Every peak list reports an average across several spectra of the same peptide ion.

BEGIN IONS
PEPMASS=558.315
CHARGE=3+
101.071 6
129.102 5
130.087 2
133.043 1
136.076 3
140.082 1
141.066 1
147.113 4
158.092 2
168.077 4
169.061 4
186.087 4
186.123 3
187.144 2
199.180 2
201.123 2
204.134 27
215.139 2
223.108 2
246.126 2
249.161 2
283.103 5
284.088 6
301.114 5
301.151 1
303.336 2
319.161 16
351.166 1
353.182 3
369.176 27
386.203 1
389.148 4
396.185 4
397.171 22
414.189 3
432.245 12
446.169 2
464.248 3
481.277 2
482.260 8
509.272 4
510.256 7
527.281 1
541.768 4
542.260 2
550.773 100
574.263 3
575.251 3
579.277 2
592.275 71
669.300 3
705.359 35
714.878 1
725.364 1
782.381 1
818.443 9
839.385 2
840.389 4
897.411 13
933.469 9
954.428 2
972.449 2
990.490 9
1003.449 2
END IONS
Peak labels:
| m/z | ion |
|---|---|
| 147.113 | y1 |
| 204.134 | y2 |
| 319.161 | y3 |
| 432.245 | y4 |
| 592.275 | y5 |
| 705.359 | y6 |
| 353.182 | y6++ |
| 818.443 | y7 |
| 933.469 | y8 |
| 990.490 | y9 |
| 129.102 | y1-H2O |
| 130.087 | y1-NH3 |
| 186.123 | y2-H2O |
| 301.151 | y3-H2O |
| 574.263 | y5-H2O |
| 575.251 | y5-NH3 |
| 550.773 | y10-H2O++ |
| 158.092 | internal QG-CO |
| 186.087 | internal QG |
| 187.144 | internal IT-CO |
| 215.139 | internal IT |
| 301.114 | internal QGD |
| 389.148 | internal C[+57.0215]LD |
| 446.169 | internal C[+57.0215]LDG |
| 101.071 | immonium Q |
| 133.043 | immonium C(cam) |
Assignment: LVITKQGDLIC[+57.0215]LDGK
Reliability: 0.99
Not ruled out: none found
Modifications: carbamidomethylation on C11 | Bonds covered: 9 of 14 | Taxon: Escherichia coli

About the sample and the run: The origin of the sample is Escherichia coli. Fragmentation | HCD.